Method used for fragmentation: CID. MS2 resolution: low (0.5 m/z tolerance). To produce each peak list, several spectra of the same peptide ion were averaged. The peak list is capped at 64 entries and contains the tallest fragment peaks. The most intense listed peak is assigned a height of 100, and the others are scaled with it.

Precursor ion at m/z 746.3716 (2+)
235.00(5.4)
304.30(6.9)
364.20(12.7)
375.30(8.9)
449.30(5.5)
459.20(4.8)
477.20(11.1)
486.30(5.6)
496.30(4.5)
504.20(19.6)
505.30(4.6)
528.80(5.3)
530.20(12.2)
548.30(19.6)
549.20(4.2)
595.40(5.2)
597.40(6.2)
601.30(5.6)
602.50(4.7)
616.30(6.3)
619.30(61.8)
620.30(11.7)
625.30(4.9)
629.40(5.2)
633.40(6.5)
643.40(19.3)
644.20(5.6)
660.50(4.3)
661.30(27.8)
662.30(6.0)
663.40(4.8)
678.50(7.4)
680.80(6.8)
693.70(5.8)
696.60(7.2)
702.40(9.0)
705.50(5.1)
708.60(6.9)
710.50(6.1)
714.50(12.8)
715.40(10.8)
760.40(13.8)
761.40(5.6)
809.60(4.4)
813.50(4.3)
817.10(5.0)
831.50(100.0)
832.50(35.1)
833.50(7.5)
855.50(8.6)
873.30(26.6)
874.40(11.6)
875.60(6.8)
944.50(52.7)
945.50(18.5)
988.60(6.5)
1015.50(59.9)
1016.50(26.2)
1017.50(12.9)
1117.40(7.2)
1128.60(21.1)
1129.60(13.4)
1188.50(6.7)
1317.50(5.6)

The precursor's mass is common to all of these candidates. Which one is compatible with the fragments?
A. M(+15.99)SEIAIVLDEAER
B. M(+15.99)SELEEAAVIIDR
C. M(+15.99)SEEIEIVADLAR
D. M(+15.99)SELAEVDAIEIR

A: M(+15.99)SEIAIVLDEAER. Totals of matched b and y ions: 20 for A, 7 for B, 6 for C and 11 for D.

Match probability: 99%
Fragment annotation: 304.30 [y2] | 375.30 [y3] | 504.20 [y4] | 619.30 [y5] | 831.50 [y7] | 944.50 [y8] | 1015.50 [y9] | 1128.60 [y10] | 629.40 [y11^2+] | 235.00 [b2] | 364.20 [b3] | 477.20 [b4] | 548.30 [b5] | 661.30 [b6] | 760.40 [b7] | 988.60 [b9] | 1117.40 [b10] | 1188.50 [b11] | 1317.50 [b12] | 486.30 [y4-18] | 601.30 [y5-18] | 813.50 [y7-18] | 459.20 [b4-18] | 530.20 [b5-18] | 643.40 [b6-18] | 855.50 [b8-18] | 449.30 [a4] | 633.40 [a6] | 505.30 [y4 iso1] | 549.20 [b5 iso1] | 620.30 [y5 iso1] | 662.30 [b6 iso1] | 761.40 [b7 iso1] | 832.50 [y7 iso1] | 945.50 [y8 iso1] | 1016.50 [y9 iso1] | 1129.60 [y10 iso1]